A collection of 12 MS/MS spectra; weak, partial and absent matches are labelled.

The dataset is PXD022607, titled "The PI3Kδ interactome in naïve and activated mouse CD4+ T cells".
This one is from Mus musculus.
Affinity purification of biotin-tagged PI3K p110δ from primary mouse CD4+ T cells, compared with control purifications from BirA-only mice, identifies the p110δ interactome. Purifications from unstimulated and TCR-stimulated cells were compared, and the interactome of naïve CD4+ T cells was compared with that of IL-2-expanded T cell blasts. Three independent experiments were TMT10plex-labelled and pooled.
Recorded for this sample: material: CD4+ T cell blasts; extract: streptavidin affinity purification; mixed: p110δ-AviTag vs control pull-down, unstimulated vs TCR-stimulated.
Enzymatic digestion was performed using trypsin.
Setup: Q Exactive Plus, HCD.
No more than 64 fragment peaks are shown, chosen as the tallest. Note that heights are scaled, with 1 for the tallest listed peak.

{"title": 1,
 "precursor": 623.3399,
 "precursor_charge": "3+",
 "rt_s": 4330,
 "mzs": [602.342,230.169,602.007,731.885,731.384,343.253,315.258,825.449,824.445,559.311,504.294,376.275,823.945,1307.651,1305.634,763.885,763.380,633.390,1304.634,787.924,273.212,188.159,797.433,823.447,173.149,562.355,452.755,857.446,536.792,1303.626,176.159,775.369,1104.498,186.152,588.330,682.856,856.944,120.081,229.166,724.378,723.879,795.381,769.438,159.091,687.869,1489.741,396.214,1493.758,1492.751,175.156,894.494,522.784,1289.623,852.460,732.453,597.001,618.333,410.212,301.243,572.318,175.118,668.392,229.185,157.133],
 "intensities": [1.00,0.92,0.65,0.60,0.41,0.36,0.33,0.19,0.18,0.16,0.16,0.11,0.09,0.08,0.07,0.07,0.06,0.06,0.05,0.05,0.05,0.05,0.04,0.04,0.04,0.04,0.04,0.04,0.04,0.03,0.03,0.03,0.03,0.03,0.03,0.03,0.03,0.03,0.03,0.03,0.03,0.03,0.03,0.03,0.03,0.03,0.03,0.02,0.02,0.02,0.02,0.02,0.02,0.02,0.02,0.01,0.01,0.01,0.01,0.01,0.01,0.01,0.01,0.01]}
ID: [TMT6plex]-LPGGNEIGM[Oxidation]VAWK[TMT6plex] with a sodium ion in place of a proton (+21.982 Da); the site is not settled
Assignment confidence: 0.60
Runners-up: none of these - 0.40
Assignments: p-CH4SO^3 13C at 602.342 | intact tag at 230.169 | p-CH4SO^3 at 602.007 | y12-CH4SO^2 13C at 731.885 | y12-CH4SO^2 at 731.384 | b1 at 343.253 | a1 at 315.258 | y1 at 376.275 | y12^2 13C at 763.885 | y12^2 at 763.380 | y3 at 633.390 | y2 at 562.355 | imm W at 159.091 | b12 13C at 1493.758 | b12 at 1492.751 | b11-NH3 at 1289.623 | y4 at 732.453 | b5 at 668.392

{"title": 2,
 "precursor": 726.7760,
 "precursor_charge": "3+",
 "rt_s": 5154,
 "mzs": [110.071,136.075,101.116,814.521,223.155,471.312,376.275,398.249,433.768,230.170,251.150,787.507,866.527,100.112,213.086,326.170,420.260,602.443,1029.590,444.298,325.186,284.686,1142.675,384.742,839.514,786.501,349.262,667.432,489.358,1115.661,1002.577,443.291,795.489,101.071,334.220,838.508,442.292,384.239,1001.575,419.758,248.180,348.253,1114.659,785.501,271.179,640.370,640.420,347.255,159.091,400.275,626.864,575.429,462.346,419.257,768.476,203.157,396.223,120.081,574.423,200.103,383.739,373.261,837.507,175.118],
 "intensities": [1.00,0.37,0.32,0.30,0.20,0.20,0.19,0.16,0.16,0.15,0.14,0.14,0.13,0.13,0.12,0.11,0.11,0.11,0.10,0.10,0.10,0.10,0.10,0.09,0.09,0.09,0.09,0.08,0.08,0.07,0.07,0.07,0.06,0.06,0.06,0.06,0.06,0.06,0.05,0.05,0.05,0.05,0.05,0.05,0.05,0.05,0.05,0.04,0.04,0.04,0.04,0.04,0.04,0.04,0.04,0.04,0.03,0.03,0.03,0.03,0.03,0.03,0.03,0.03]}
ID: [TMT6plex]-GLAPAQAYLHIPDIIK[TMT6plex]
Assignment confidence: 0.75
Runners-up: none of these - 0.25
Assignments: imm H at 110.071 | imm Y at 136.075 | y5 at 814.521 | b3 at 471.312 | y1 at 376.275 | intact tag at 230.170 | int. IPD at 326.170 | y3 at 602.443 | y2 at 489.358 | imm Q at 101.071 | b2 at 400.275

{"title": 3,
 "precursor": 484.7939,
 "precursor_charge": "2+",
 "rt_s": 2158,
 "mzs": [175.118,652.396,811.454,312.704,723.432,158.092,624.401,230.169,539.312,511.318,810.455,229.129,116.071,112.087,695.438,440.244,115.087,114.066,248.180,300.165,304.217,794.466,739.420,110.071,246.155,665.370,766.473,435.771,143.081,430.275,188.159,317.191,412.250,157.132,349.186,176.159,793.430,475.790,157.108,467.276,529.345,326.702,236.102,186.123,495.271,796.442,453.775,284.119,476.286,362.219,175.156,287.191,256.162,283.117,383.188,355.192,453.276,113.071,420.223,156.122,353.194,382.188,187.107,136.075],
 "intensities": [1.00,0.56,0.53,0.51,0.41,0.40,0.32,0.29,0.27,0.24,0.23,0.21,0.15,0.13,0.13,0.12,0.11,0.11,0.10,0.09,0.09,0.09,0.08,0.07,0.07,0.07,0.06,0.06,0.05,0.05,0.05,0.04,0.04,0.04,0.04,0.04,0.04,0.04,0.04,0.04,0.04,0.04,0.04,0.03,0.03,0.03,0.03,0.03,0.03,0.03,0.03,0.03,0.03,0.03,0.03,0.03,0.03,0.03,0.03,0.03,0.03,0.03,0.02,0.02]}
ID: [TMT6plex]-GH[Oxidation]VIAAR
Assignment confidence: 0.90
Assignments: y1 at 175.118 | b4 at 652.396 | b5 at 723.432 | y1-NH3 at 158.092 | a4 at 624.401 | intact tag at 230.169 | b3 at 539.312 | a3 at 511.318 | y2-NH3 at 229.129 | imm R-NH3 at 112.087 | a5 at 695.438 | b2 at 440.244 | int. AA-CO at 115.087 | y3-NH3 at 300.165 | b6 at 794.466 | imm H at 110.071 | y2 at 246.155 | y6-NH3 at 665.370 | a6 at 766.473 | int. AA at 143.081 | y4 at 430.275 | y3 at 317.191 | a2 at 412.250 | p-H2O^2 at 475.790 | y1-H2O at 157.108 | y5 at 529.345 | b4^2 at 326.702 | p-NH3^2 at 476.286 | b5^2 at 362.219 | b1 at 287.191 | int. IAA at 256.162

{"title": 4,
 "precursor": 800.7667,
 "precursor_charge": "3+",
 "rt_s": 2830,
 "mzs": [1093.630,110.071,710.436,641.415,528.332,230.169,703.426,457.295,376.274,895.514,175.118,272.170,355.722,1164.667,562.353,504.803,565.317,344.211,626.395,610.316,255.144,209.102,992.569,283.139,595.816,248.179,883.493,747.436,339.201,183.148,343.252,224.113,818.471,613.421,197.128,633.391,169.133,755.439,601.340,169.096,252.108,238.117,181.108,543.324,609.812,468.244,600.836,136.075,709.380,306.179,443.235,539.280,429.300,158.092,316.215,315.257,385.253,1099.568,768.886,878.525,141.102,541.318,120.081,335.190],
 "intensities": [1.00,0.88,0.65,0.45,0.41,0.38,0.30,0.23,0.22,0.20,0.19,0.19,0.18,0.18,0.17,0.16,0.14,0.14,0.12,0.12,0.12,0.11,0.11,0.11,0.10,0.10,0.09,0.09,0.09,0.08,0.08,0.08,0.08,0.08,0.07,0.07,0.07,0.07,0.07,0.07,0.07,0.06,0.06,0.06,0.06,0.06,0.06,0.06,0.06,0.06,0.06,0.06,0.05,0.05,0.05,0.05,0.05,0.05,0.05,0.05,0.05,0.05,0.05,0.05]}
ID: [TMT6plex]-NLALC[Carbamidomethyl]P[Oxidation]ANHAPLQEAAVIPR
Assignment confidence: 0.60
Runners-up: [TMT6plex]-NLALC[Carbamidomethyl]PANH[Oxidation]APLQEAAVIPR - 0.10; none of these - 0.30
The doubt is over which residue is modified.
Assignments for the first candidate: y10 at 1093.630 | imm H at 110.071 | b4 at 641.415 | b3 at 528.332 | intact tag at 230.169 | b2 at 457.295 | y1 at 175.118 | y2 at 272.170 | y11 at 1164.667 | b1 at 344.211 | y6 at 626.395 | int. PLQEAA at 610.316 | y2-NH3 at 255.144 | int. HA at 209.102 | y8 at 883.493 | int. PLQ at 339.201 | int. NH-CO at 224.113 | a4 at 613.421 | y7 at 755.439 | int. AP at 169.096 | int. NH at 252.108 | int. HA-CO at 181.108 | b9-H2O^2 at 609.812 | int. PLQE at 468.244 | int. PLQEA at 539.280 | a2 at 429.300 | y1-NH3 at 158.092 | a1 at 316.215 | y3 at 385.253 | b8 at 1099.568 | int. AP-CO at 141.102

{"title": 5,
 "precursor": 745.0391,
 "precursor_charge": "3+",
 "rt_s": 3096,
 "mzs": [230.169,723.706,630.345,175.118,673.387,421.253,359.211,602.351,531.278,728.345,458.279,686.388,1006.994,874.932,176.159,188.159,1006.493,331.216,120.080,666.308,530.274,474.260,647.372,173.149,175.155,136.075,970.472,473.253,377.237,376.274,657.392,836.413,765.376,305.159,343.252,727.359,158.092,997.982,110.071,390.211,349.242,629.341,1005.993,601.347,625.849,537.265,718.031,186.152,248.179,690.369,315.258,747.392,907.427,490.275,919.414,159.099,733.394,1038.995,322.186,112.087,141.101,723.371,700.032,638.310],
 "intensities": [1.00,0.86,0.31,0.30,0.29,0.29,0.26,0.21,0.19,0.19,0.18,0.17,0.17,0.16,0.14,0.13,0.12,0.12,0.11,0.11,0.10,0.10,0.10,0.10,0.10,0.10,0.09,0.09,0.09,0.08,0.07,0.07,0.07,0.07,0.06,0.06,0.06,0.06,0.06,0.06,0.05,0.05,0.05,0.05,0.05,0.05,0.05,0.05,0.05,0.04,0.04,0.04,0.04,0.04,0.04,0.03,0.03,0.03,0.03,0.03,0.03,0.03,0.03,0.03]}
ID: [TMT6plex]-FC[Carbamidomethyl]EVAK[TMT6plex]E[Carbamidomethyl]NGM[Oxidation]DVFR
Assignment confidence: 0.60
Runners-up: [TMT6plex]-FC[Carbamidomethyl]EVAK[TMT6plex]ENGM[Oxidation]D[Carbamidomethyl]VFR - 0.10; none of these - 0.30
The doubt is over which residue is modified.
Assignments for the first candidate: intact tag at 230.169 | p-CH4SO^3 at 723.706 | y1 at 175.118 | y3 at 421.253 | imm F at 120.080 | b3 at 666.308 | b1 at 377.237 | b5 at 836.413 | b4 at 765.376 | y2-NH3 at 305.159 | y1-NH3 at 158.092 | a1 at 349.242 | b2 at 537.265 | b7^2 at 690.369 | b8^2 at 747.392 | y2 at 322.186 | imm R-NH3 at 112.087 | a3 at 638.310

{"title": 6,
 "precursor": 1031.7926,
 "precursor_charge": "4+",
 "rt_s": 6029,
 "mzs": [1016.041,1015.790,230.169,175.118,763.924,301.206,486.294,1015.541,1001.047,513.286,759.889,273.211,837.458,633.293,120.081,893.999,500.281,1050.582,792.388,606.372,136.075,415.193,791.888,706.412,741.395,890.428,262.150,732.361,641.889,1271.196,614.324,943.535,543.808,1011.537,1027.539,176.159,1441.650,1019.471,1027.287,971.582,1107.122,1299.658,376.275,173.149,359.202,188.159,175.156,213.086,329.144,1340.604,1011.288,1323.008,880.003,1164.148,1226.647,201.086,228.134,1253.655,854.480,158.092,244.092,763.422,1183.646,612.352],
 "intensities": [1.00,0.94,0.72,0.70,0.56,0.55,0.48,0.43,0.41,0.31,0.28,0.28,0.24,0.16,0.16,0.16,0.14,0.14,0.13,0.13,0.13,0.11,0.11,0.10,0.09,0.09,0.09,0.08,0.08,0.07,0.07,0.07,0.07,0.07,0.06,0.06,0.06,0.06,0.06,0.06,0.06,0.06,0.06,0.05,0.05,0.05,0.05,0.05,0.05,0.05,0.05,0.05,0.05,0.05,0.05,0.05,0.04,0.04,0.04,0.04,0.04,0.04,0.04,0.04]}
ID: [TMT6plex]-APDVELK[TMT6plex]AEDFIVDVINVDYGM[Oxidation]EDK[TMT6plex]NPIDR picked at isotope +1
Assignment confidence: 0.98
Assignments: p-CH4SO^4 13C2 at 1016.041 | p-CH4SO^4 13C at 1015.790 | intact tag at 230.169 | y1 at 175.118 | b10^2 at 763.924 | b1 at 301.206 | y6^2 at 486.294 | p-CH4SO^4 at 1015.541 | b14^2 at 1001.047 | b3 at 513.286 | y11-CH4SO^2 at 759.889 | a1 at 273.211 | b11^2 at 837.458 | imm F at 120.081 | b12^2 at 893.999 | y4 at 500.281 | b15^2 at 1050.582 | y11^2 13C at 792.388 | b7^2 at 606.372 | imm Y at 136.075 | y11^2 at 791.888 | b9^2 at 706.412 | b5 at 741.395 | y13-NH3^2 at 890.428 | b8^2 at 641.889 | b19^2 at 1271.196 | y5 at 614.324 | b13^2 at 943.535 | y7^2 at 543.808 | p-NH3^4 13C at 1027.539 | p-NH3^4 at 1027.287 | y6 at 971.582 | b16^2 at 1107.122 | int. PD at 213.086 | int. NVD at 329.144 | b17^2 at 1164.148 | int. AE at 201.086 | int. IN at 228.134 | b6 at 854.480 | y1-NH3 at 158.092 | b4 at 612.352

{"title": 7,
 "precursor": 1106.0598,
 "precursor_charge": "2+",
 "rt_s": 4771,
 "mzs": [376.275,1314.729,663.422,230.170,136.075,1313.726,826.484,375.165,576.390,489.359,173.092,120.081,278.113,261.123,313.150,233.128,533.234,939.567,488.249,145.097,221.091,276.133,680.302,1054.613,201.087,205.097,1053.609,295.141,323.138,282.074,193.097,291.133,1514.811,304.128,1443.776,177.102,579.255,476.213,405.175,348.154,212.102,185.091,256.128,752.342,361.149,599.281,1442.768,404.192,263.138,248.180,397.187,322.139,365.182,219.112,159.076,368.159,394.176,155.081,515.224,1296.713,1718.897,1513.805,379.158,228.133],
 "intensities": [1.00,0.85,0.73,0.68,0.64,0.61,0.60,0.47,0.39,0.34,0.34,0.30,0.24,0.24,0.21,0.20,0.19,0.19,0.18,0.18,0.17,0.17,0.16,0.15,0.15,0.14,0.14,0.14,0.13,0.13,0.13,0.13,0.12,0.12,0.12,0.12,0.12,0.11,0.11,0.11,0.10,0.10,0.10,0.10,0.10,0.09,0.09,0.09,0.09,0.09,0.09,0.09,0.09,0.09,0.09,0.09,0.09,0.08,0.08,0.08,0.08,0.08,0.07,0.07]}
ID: TATGYGFAEPYNLYSSLK[TMT6plex]
Assignment confidence: 0.99
Assignments: y1 at 376.275 | y9 13C at 1314.729 | y4 at 663.422 | intact tag at 230.170 | imm Y at 136.075 | y9 at 1313.726 | y5 at 826.484 | int. PYN at 375.165 | y3 at 576.390 | y2 at 489.359 | b2 at 173.092 | imm F at 120.081 | int. YN at 278.113 | int. PY at 261.123 | b4-H2O at 313.150 | int. PY-CO at 233.128 | b6-H2O at 533.234 | y6 at 939.567 | int. PYNL at 488.249 | a2 at 145.097 | int. GY at 221.091 | int. GFA at 276.133 | b7-H2O at 680.302 | y7 13C at 1054.613 | int. AE at 201.087 | int. GF at 205.097 | y7 at 1053.609 | int. GY-CO at 193.097 | y11 13C at 1514.811 | int. TGY-H2O at 304.128 | y10 13C at 1443.776 | int. GF-CO at 177.102 | b5-H2O at 476.213 | int. GFAE at 405.175 | int. FAE at 348.154 | b3-H2O at 256.128 | y10 at 1442.768 | int. TGY at 322.139 | int. FA at 219.112 | int. TG at 159.076 | int. YGF at 368.159 | b2-H2O at 155.081 | y11 at 1513.805 | int. TGYG at 379.158 | int. NL at 228.133

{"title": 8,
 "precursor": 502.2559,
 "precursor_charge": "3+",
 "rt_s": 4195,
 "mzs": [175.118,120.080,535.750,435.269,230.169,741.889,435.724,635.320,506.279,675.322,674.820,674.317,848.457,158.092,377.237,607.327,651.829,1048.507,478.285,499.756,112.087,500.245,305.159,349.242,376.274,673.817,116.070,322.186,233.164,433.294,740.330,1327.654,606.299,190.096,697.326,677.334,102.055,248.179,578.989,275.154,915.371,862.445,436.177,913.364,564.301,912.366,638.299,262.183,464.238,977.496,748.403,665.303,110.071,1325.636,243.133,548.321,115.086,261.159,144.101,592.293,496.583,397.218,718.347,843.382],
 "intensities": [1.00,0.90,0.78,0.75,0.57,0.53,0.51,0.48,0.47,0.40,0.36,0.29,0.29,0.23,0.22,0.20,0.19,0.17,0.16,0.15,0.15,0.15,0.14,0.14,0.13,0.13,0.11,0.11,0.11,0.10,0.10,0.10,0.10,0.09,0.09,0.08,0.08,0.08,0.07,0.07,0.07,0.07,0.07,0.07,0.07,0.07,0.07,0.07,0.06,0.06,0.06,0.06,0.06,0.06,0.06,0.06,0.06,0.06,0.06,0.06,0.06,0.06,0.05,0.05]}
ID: [TMT6plex]-FEELNADLFR plus a sodium ion in place of a proton (+21.982 Da), site not determined
Assignment confidence: 0.90
Assignments: y1 at 175.118 | imm F at 120.080 | y3 at 435.269 | intact tag at 230.169 | y7^2 at 435.724 | b3 at 635.320 | b2 at 506.279 | y1-NH3 at 158.092 | b1 at 377.237 | a3 at 607.327 | a2 at 478.285 | imm R-NH3 at 112.087 | y8^2 at 500.245 | y2-NH3 at 305.159 | a1 at 349.242 | y2 at 322.186 | int. LF-CO at 233.164 | y6-NH3 at 740.330 | imm E at 102.055 | b5 at 862.445 | int. LNAD[Cation:Na] at 436.177 | b4 at 748.403 | int. EL at 243.133 | int. LF at 261.159 | p-NH3^3 at 496.583

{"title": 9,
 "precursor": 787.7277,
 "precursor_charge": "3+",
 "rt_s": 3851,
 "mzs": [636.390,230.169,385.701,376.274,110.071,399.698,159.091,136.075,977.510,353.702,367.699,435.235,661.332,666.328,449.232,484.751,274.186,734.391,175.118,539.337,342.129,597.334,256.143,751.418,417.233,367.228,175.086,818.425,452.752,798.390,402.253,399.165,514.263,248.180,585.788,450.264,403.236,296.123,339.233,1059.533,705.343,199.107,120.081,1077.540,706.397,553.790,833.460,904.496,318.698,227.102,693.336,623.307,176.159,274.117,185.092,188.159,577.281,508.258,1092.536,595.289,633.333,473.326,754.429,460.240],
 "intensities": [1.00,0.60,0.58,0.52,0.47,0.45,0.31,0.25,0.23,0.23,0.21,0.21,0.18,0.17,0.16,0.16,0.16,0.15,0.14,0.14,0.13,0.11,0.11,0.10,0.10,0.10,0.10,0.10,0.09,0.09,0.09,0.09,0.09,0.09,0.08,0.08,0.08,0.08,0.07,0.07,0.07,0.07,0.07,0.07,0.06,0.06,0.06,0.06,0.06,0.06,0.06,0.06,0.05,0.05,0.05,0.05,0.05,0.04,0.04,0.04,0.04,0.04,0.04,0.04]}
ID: [TMT6plex]-HM[Dioxidation]FHVAWVDPEDPYK[TMT6plex]
Assignment confidence: 0.55
Runners-up: [TMT6plex]-HMFHVAW[Dioxidation]VDPEDPYK[TMT6plex] - 0.30; none of these - 0.15
The doubt is over which residue is modified.
Assignments for the first candidate: y3 at 636.390 | intact tag at 230.169 | y1 at 376.274 | imm H at 110.071 | imm W at 159.091 | imm Y at 136.075 | y6 at 977.510 | y4-NH3^2 at 367.699 | y4-NH3 at 734.391 | y2 at 539.337 | int. DPE at 342.129 | y4 at 751.418 | b1 at 367.228 | b7^2 at 585.788 | a1 at 339.233 | int. PE-CO at 199.107 | imm F at 120.081 | y3^2 at 318.698 | int. PE at 227.102 | y7 at 1092.536

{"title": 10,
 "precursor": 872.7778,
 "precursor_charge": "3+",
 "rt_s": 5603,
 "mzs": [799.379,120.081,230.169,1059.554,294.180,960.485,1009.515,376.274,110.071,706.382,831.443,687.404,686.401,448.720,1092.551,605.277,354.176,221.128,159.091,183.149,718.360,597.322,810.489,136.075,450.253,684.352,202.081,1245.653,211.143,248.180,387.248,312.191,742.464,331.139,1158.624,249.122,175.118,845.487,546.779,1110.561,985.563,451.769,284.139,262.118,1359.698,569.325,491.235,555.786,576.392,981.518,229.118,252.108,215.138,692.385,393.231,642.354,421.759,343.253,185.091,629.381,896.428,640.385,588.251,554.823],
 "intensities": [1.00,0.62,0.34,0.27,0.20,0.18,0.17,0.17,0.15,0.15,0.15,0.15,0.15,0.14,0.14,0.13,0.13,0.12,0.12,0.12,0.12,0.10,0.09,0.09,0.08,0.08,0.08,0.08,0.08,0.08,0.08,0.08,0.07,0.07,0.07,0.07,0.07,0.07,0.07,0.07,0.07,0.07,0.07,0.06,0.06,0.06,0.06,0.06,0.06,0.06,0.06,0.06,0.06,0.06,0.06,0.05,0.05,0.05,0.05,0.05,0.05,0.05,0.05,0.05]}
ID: [TMT6plex]-YGFSDPLTFNSVVELINH[Oxidation]YR
Assignment confidence: 0.40
Runners-up: none of these - 0.60
Assignments: b5 at 799.379 | imm F at 120.081 | intact tag at 230.169 | y8 at 1059.554 | int. PLT-H2O at 294.180 | y7 at 960.485 | b7 at 1009.515 | imm H at 110.071 | y6 at 831.443 | b8-H2O at 1092.551 | y4 at 605.277 | int. TF-CO at 221.128 | int. PL-CO at 183.149 | y5 at 718.360 | b3 at 597.322 | imm Y at 136.075 | b2 at 450.253 | b4 at 684.352 | int. NS at 202.081 | y10 at 1245.653 | int. PL at 211.143 | int. PLT at 312.191 | y9 at 1158.624 | int. TF at 249.122 | y1 at 175.118 | b8 at 1110.561 | int. FN at 262.118 | y11 at 1359.698 | a3 at 569.325 | y3 at 491.235 | a7 at 981.518 | int. VE at 229.118 | int. LT at 215.138 | b1 at 393.231 | b6 at 896.428 | y4-NH3 at 588.251

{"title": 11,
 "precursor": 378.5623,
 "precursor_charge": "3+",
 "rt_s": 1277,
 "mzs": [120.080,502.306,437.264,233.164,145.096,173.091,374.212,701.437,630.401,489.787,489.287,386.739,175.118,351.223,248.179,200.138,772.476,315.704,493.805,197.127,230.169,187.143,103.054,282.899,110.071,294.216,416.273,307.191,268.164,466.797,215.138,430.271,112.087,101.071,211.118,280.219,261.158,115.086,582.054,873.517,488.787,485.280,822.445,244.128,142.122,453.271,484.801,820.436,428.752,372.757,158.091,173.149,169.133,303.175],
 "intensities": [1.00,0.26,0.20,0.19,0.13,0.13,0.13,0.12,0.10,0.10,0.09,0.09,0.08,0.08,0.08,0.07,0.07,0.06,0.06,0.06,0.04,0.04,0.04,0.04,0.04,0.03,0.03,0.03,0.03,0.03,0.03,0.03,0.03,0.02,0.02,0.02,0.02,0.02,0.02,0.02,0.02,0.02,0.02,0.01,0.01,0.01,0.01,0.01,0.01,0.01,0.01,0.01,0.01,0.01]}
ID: [TMT6plex]-MLGVSLGAR picked at isotope +1
Assignment confidence: 0.50
Runners-up: [TMT6plex]-MLRAAWR picked at isotope +1 - 0.05; none of these - 0.45
Different peptides fit this precursor.
Assignments for the first candidate: y8^2 at 386.739 | y1 at 175.118 | y8 at 772.476 | intact tag at 230.169 | imm R-NH3 at 112.087 | y5-H2O at 485.280 | y1-NH3 at 158.091 | y3 at 303.175

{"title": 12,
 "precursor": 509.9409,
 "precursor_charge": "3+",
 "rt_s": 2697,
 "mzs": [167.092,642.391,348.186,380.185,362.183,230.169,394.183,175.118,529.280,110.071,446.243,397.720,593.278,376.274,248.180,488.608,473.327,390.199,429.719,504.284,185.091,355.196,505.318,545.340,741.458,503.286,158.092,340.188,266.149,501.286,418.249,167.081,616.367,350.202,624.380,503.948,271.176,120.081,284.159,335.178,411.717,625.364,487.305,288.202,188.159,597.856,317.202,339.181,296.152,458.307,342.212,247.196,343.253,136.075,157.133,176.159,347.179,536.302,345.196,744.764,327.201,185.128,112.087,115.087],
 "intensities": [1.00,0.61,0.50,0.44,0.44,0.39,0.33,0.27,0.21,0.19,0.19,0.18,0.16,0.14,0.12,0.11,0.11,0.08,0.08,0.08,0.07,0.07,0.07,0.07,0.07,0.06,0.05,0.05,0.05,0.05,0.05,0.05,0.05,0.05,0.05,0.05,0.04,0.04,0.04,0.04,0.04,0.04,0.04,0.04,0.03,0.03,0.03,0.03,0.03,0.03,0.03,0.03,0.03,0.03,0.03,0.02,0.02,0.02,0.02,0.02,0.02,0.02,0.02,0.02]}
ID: [TMT6plex]-SEM[Oxidation]H[Carbamidomethyl]VPSVALR
Assignment confidence: 0.90
Assignments: y6 at 642.391 | intact tag at 230.169 | b4^2 at 394.183 | y1 at 175.118 | b3-CH4SO at 529.280 | imm H at 110.071 | b2 at 446.243 | b3 at 593.278 | p-CH4SO^3 at 488.608 | int. PSVA at 355.196 | y5 at 545.340 | y7 at 741.458 | y1-NH3 at 158.092 | int. VPS-H2O at 266.149 | a2 at 418.249 | y6-H2O at 624.380 | y2-NH3 at 271.176 | int. VPS at 284.159 | y6-NH3 at 625.364 | y2 at 288.202 | b1 at 317.202 | y4 at 458.307 | y3-NH3 at 342.212 | imm R-NH3 at 112.087